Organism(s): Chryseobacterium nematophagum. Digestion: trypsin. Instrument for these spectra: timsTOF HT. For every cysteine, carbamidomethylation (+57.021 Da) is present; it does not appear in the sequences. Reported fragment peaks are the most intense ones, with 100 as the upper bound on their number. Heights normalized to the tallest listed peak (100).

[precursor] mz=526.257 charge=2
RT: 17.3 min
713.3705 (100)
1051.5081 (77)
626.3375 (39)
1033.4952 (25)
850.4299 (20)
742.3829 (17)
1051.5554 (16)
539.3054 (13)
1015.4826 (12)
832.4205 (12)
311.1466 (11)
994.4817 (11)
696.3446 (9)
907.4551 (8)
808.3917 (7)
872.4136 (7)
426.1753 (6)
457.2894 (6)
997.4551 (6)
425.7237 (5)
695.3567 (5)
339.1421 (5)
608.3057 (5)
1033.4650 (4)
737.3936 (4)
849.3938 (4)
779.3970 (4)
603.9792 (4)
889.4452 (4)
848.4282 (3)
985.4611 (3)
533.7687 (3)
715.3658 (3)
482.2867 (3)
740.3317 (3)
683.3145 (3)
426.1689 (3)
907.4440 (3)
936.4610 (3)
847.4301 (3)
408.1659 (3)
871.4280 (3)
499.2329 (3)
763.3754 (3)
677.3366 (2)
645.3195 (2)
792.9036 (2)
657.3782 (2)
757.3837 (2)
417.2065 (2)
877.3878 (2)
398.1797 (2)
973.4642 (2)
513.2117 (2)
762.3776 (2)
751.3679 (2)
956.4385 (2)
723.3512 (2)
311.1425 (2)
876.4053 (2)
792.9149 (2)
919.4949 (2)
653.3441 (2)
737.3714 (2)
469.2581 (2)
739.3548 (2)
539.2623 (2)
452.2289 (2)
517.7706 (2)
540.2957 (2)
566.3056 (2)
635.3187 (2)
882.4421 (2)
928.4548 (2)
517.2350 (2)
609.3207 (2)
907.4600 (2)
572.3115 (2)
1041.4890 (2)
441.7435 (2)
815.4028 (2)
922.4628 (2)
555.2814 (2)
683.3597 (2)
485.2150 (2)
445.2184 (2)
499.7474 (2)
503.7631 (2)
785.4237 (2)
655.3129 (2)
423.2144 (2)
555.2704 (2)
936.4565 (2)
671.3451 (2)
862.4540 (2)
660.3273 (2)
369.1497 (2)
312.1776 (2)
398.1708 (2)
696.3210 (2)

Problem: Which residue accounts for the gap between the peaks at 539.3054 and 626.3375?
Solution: For a gap of 87.0321, the match is serine (S), with residue mass 87.0320.

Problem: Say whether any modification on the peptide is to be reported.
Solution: No, none.

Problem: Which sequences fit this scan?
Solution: GSGHSSGLGHR (99%)

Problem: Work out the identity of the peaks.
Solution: 311.1466: a_4+, 312.1776: y_2+, 339.1421: b_4+, 369.1497: internal SGHS, 398.1797: a_5+, 408.1659: b_5-H2O+, 417.2065: y_8-NH3++, 425.7237: y_8++, 426.1753: b_5+, 445.2184: y_9-H2O++, 482.2867: y_4+, 485.2150: a_6+, 513.2117: b_6+, 539.3054: y_5+, 609.3207: y_6-NH3+, 626.3375: y_6+, 655.3129: a_8+, 683.3145: b_8+, 695.3567: y_7-H2O+, 696.3446: y_7-NH3+, 713.3705: y_7+, 740.3317: b_9+, 832.4205: y_8-H2O+, 849.3938: a_10+, 850.4299: y_8+, 877.3878: b_10+, 889.4452: y_9-H2O+, 907.4440: y_9+, 994.4817: y_10+, 1051.5081: precursor+

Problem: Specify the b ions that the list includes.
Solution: b4, b5, b6, b8, b9 and b10.

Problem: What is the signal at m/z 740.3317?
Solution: mz=740.3317; ion=b_9+; description=the first 9 residues (GSGHSSGLG), charge 1+

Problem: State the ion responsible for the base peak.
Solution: m/z 713.3705: y_7+, the last 7 residues (SSGLGHR), charge 1+.

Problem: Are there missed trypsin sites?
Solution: There are none.